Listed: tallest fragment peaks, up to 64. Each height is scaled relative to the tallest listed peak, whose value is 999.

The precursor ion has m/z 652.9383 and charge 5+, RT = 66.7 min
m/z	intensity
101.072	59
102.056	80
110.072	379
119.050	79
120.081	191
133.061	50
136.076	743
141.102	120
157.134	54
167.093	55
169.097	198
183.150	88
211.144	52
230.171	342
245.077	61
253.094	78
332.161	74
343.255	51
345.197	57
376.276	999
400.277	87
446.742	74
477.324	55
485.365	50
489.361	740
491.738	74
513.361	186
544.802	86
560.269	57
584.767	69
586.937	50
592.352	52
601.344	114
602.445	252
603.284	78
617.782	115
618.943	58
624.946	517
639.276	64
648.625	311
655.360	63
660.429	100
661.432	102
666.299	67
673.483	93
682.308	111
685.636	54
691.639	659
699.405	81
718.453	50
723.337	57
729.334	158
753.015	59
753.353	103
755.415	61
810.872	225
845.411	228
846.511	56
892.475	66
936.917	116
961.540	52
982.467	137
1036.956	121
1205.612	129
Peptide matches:
#1 [TMT6plex]-DEELEHHDTGLDHDAELAPAYALLK[TMT6plex] (99%)
PTMs: a TMT 6/10/11-plex tag on the N-terminus and a TMT 6/10/11-plex tag on K25
Elemental formula: C138[13C]8H224N34[15N]2O48
Precursor mass error: +4.5 ppm
Bonds covered: 17 of 24
Neutral mass: 3259.655 Da
Peak labels: y1 +K[TMT6plex] (376.276); y2 +L (489.361); y3 +L (602.445); y4 +A (673.483); b1 +[TMT6plex]-D (345.197); b3 +EE (603.284); b5 +LE (845.411); b6 +H (982.467); b6^2 (491.738); b7^2 +H (560.269); b8^2 +D (617.782); b11^2 +TGL (753.353); b12^2 +D (810.872); b14^2 +HD (936.917); b14^3 (624.946); b15^3 +A (648.625); b16^2 +E (1036.956); b16^3 (691.639); b17^3 +L (729.334); b18^3 +A (753.015); internal-AP-28 (141.102); internal-AP (169.097); internal-HD (253.094); internal-PAY (332.161); immonium E (102.056); immonium H (110.072); immonium Y (136.076); whole tag (230.171)

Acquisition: The analysed material came from Mus musculus. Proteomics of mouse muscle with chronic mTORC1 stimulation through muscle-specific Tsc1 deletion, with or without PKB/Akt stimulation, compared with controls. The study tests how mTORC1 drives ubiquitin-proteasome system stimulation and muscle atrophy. Sample conditions: material: skeletal muscle. Enzyme used for proteolysis: trypsin. Spectrometer: Q Exactive HF.